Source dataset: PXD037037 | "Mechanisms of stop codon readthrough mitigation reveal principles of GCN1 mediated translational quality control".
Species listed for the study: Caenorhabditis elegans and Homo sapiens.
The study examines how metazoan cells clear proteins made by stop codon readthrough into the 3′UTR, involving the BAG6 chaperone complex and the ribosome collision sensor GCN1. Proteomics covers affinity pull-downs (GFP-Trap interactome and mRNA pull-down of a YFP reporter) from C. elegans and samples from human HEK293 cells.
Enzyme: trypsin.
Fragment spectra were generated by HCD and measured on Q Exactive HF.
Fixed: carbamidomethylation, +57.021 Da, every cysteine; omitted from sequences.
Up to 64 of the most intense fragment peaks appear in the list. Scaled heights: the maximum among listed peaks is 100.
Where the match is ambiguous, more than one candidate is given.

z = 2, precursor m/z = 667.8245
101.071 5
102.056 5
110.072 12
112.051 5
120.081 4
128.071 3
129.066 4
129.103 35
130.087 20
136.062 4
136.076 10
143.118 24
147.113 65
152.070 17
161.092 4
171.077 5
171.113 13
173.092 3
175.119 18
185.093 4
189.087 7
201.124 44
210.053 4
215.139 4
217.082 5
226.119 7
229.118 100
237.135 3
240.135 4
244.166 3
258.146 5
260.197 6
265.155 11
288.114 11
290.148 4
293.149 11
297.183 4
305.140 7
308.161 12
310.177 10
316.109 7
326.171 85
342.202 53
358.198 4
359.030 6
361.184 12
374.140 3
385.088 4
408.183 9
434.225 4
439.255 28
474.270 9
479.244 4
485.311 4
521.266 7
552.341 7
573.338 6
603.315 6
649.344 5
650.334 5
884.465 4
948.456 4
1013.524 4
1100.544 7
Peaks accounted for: 175.119: y1, 290.148: y2, 361.184: y3, 474.270: y4, 573.338: y5, 948.456: y8, 171.113: b2, 258.146: b3, 884.465: y8-CH4SO, 1100.544: y10-CH4SO, 240.135: b3-H2O, 143.118: a2, 102.056: imm(E)
Assignment: AVSENNM(+15.99)VLADR - 90%
Modifications: oxidation on M7
Formula: C53H91N17O21S
Error: +3.6 ppm
Share of listed intensity explained: 14%
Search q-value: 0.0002
Protein: Leucine-rich PPR motif-containing protein, mitochondrial (mma-1, Q17974)
Position in protein: 769-780
Order not shown by the fragments: A1-V2, N5-M7